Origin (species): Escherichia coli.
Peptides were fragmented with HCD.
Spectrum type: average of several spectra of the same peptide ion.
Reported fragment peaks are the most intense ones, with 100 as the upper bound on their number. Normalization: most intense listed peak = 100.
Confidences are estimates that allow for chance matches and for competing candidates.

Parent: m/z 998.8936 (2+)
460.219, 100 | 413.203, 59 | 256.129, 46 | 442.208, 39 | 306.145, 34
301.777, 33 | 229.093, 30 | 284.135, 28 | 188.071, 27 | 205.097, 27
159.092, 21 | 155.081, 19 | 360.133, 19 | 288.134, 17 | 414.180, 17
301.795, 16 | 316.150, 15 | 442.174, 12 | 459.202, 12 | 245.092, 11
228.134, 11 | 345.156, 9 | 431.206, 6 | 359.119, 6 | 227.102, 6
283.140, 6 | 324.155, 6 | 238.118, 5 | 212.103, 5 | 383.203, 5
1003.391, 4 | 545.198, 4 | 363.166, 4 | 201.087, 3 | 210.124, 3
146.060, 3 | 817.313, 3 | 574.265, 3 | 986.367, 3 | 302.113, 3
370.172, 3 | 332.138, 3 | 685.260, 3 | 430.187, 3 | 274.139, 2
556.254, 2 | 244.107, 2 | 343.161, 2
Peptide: GGNMVDQDWMDSSNPGTW
How sure: 99%
Monoisotopic mass: 1995.7727 Da
Bond coverage: 10 of 17
From protein: Protease 7 (ompT, P09169)
Organism: Escherichia coli
Assigned peaks: y1 (205.097) | y2 (306.145) | y3 (363.166) | y4 (460.219) | y5 (574.265) | b3 (229.093) | b4 (360.133) | b5 (459.202) | b8 (817.313) | b9 (1003.391) | y2-18 (288.134) | y3-18 (345.156) | y4-18 (442.208) | y5-18 (556.254) | b5-17 (442.174) | b7-17 (685.260) | b9-17 (986.367) | a4 (332.138) | a5 (431.206) | PG internal (155.081) | NP internal (212.103) | PGT-18 internal (238.118) | PGT internal (256.129) | DW internal (302.113) | VDQ internal (343.161) | DQD internal (359.119) | NPGT internal (370.172) | DQDW internal (545.198) | immonium W (159.092)